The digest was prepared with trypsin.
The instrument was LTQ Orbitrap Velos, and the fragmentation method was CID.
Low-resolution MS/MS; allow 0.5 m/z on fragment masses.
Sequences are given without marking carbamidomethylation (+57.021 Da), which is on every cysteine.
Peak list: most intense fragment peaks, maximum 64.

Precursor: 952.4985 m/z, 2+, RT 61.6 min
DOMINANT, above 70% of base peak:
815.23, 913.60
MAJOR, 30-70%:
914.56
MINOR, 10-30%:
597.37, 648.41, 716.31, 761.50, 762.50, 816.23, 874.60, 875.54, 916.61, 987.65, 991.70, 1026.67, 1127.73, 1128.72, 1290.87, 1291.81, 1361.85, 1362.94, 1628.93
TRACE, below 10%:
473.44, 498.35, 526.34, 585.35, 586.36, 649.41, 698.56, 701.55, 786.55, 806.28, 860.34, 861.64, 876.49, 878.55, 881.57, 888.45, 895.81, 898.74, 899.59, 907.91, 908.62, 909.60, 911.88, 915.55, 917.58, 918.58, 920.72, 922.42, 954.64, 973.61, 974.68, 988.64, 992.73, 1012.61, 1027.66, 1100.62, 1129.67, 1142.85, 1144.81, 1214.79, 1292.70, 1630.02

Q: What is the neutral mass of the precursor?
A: Result 1902.982 Da; calc: (m/z − 1.00728) × 2.

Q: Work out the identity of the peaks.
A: y_4 (473.44), b_5-NH3 (526.34), b_6-NH3 (597.37), y_6 (701.55), y_15^2 (815.23), b_8-NH3 (861.64), b_8 (878.55), y_8 (913.60), y_8 isotope (914.56), b_9-H2O (973.61), b_9 (991.70), b_9 isotope (992.73), y_9 (1026.67), y_9 isotope (1027.66), y_10 (1127.73), y_10 isotope (1128.72), y_11 (1290.87), y_11 isotope (1291.81), y_12 (1361.85), y_12 isotope (1362.94), y_15 (1628.93), y_15 isotope (1630.02)

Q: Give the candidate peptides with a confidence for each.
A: QFPGIAYTIPDLDAQVR
Confidence: 99%